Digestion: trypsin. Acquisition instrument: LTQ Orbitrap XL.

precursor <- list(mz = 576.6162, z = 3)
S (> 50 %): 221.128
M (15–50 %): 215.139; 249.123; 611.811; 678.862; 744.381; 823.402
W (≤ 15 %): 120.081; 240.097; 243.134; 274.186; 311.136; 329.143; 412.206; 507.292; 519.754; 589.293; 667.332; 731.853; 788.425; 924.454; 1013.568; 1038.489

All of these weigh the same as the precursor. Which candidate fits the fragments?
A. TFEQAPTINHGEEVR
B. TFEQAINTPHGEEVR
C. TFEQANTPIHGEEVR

The answer is TFEQAINTPHGEEVR, option B.

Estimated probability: 99%
Explained peaks:
a2: 221.128
y7: 823.402
b2: 249.123
y11²⁺: 611.811
imm. F: 120.081
y9: 1038.489
y7²⁺: 412.206
y12-NH3²⁺: 667.332
y5: 589.293
y2: 274.186
y9²⁺: 519.754
internal EQA-H2O: 311.136
y13-NH3²⁺: 731.853
y8: 924.454
internal EQA: 329.143